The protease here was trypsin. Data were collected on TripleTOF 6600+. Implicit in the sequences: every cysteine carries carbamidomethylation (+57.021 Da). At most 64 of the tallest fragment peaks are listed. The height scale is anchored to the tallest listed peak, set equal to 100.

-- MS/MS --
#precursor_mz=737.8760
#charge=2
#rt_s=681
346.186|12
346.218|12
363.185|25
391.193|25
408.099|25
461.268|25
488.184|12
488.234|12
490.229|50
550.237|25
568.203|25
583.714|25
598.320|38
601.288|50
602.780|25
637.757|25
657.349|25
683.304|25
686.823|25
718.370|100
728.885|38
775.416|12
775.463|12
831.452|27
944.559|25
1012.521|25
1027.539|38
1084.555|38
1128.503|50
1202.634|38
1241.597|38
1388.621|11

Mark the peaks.
391.193 b3 | 461.268 y4 | 598.320 y5 | 728.885 precursor-H2O^2 | 1027.539 y8 | 1084.555 y9 | 1128.503 b9 | 1241.597 b10

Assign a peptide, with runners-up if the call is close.
1) LNYGWDKHNISK | 0.99

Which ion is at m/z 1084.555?
Peak at m/z 1084.555, assigned y9: the last 9 residues (GWDKHNISK), charge 1+.

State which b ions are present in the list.
b3, b9 and b10.